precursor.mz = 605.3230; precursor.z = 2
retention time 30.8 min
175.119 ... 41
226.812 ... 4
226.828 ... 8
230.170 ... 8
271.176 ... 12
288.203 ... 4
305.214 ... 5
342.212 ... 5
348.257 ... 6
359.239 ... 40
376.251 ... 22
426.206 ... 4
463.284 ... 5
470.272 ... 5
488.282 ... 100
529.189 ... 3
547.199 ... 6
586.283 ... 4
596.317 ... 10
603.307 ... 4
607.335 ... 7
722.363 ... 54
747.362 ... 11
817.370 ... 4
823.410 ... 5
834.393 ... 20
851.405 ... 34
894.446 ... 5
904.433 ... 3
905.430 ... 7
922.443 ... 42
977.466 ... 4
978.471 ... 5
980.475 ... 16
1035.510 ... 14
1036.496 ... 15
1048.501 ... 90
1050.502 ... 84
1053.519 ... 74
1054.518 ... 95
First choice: (+304.21)-ASGSDEAIR (confident, 99%)
Modifications: a TMTpro tag on the N-terminus
Calculated mass: 1208.6322 Da
Precursor error: -0.6 ppm
Intensity explained: 51%
Bond coverage: 7 of 8
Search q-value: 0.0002
Species: Bdellovibrio bacteriovorus
Residues the ladder does not order: G3-S4
Peaks accounted for:
175.119 ... 41 y1
226.812 ... 4 unknown
226.828 ... 8 unknown
230.170 ... 8 unknown
271.176 ... 12 y2-NH3
288.203 ... 4 y2
305.214 ... 5 intact tag
342.212 ... 5 y3-NH3
348.257 ... 6 a1
359.239 ... 40 y3
376.251 ... 22 b1
426.206 ... 4 unknown
463.284 ... 5 b2
470.272 ... 5 y4-H2O
488.282 ... 100 y4
529.189 ... 3 unknown
547.199 ... 6 unknown
586.283 ... 4 y5-NH3
596.317 ... 10 prec-H2O²⁺
603.307 ... 4 y5
607.335 ... 7 b4
722.363 ... 54 b5
747.362 ... 11 y7
817.370 ... 4 y8-NH3
823.410 ... 5 a6
834.393 ... 20 y8
851.405 ... 34 b6
894.446 ... 5 a7
904.433 ... 3 b7-H2O
905.430 ... 7 unknown
922.443 ... 42 b7
977.466 ... 4 unknown
978.471 ... 5 unknown
980.475 ... 16 unknown
1035.510 ... 14 unknown
1036.496 ... 15 unknown
1048.501 ... 90 unknown
1050.502 ... 84 unknown
1053.519 ... 74 unknown
1054.518 ... 95 unknown

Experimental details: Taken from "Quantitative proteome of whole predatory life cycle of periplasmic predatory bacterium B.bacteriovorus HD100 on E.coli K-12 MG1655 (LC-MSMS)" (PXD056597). The sample was taken from Bdellovibrio bacteriovorus HD100. Experimental condition: strain: HD100 and K-12 MG1655; material: cell pellet; genotype: wild type; medium: Ca/HEPES buffer. Peptides were produced with trypsin as the protease. The instrument in this experiment was Orbitrap Fusion Lumos.